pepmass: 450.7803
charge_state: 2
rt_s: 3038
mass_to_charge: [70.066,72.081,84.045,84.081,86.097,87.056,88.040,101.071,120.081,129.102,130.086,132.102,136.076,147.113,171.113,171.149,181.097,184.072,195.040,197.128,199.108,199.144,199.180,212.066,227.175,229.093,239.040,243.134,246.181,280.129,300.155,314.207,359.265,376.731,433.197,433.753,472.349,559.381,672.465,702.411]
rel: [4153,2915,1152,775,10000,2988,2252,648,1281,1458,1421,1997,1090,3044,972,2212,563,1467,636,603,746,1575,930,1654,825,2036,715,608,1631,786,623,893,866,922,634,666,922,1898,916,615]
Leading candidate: NNLSLLVK
Reliability: 99%
Monoisotopic mass: 899.5440 Da
Precursor mass error: +2.3 ppm
Share of listed intensity explained: 57%
Bonds covered: 6 of 7
Measured neutral mass: 899.546 Da
Specificity: one end was not made by the enzyme
Assigned peaks:
y1 147.113
y2 246.181
y3 359.265
y4 472.349
y5 559.381
y6 672.465
b2 229.093
y1-H2O 129.102
y1-NH3 130.086
b2-NH3 212.066
a1 87.056
int(LL-CO) 199.180
int(LL) 227.175
int(LSL) 314.207
Imm-V 72.081
Imm-K-NH3 84.081
Imm-L/I 86.097

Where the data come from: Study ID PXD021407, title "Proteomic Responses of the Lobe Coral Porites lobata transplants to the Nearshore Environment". The material is from Porites lobata. The protease used was trypsin. Instrument: Q Exactive, HCD.